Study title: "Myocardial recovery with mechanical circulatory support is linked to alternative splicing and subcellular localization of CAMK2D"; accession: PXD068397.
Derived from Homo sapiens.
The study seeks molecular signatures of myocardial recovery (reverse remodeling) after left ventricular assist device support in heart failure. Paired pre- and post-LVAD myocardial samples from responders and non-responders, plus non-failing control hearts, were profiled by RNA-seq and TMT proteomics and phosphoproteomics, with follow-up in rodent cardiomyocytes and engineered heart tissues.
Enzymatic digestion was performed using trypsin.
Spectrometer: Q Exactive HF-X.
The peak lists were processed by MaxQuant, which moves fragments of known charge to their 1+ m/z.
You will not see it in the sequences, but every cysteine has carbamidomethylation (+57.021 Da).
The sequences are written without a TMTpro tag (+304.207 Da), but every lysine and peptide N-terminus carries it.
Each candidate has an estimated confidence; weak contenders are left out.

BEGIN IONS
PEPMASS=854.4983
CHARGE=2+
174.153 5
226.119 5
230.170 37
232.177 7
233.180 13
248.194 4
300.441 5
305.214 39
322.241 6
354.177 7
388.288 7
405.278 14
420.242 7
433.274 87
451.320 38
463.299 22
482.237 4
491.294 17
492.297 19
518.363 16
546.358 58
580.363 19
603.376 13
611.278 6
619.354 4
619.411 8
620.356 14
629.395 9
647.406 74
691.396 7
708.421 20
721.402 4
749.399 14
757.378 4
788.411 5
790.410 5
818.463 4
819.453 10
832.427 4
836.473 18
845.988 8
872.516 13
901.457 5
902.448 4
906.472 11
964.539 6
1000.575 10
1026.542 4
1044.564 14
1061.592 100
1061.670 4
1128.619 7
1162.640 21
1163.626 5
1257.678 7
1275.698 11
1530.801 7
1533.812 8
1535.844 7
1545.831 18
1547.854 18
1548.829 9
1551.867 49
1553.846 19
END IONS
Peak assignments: 451.320 y1 +K, 580.363 y2 +E, 708.421 y3 +Q, 836.473 y4 +Q, 964.539 y5 +Q, 1061.592 y6 +P, 1162.640 y7 +T, 433.274 b1 +Q, 546.358 b2 +I, 647.406 b3 +T, 872.516 b5 +PQ, 1000.575 b6 +Q, 1257.678 b8 +QE, 691.396 y3-NH3, 818.463 y4-H2O, 819.453 y4-NH3, 1044.564 y6-NH3, 629.395 b3-H2O, 405.278 a1, 518.363 a2, 619.411 a3, 845.988 precursor-NH3++, 226.119 internal PQ, 354.177 internal PQQ, 482.237 internal PQQQ, 611.278 internal PQQQE, 305.214 tag ion
Hits:
1. QITPQQQEK, very strong
Mods: only the fixed ones | Matched intensity: 61% | Bonds covered: 8 of 8 | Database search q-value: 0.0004 | Source protein: DNA-dependent protein kinase catalytic subunit (PRKDC, P78527) | Location: 1043-1051 | Organism: Homo sapiens | Observed mass: 1706.982 Da